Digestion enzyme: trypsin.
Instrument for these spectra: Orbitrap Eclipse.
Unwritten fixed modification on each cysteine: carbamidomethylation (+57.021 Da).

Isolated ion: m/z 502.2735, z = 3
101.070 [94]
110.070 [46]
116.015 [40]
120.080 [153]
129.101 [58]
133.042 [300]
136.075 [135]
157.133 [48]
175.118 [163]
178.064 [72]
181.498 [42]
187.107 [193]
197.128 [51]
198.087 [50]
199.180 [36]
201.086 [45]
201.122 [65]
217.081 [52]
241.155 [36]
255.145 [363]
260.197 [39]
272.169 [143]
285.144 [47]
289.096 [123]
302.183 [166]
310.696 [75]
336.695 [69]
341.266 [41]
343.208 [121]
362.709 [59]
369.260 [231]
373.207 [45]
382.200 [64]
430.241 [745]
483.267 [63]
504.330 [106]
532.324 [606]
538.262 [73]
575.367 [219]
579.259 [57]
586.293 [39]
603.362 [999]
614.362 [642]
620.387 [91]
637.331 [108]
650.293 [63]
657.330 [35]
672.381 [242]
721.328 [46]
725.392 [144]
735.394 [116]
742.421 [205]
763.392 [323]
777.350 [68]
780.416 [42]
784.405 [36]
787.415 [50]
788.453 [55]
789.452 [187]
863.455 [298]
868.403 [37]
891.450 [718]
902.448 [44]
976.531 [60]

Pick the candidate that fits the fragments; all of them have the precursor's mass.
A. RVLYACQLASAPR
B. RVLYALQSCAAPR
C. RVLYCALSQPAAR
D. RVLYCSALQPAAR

Option: A; peptide: RVLYACQLASAPR. In terms of matched b and y ions, the counts are 14 for A, 8 for B, 6 for C and 3 for D.

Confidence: confident
Annotated peaks:
- y1 +R, 175.118
- y2 +P, 272.169
- y3 +A, 343.208
- y4 +S, 430.241
- y6 +LA, 614.362
- y7 +Q, 742.421
- y8 +C, 902.448
- b3 +RVL, 369.260
- b4 +Y, 532.324
- b5 +A, 603.362
- b5^2+, 302.183
- b6 +C, 763.392
- b6^2+, 382.200
- b7 +Q, 891.450
- y2-17, 255.145
- y5-18, 483.267
- y7-17, 725.392
- y7-18^2+, 362.709
- b2-17^2+, 120.080
- b12-17^2+, 657.330
- a3, 341.266
- a4, 504.330
- a5, 575.367
- a6, 735.394
- a7, 863.455
- int(CQ), 289.096
- imm(Q), 101.070
- imm(C(cam)), 133.042
- imm(Y), 136.075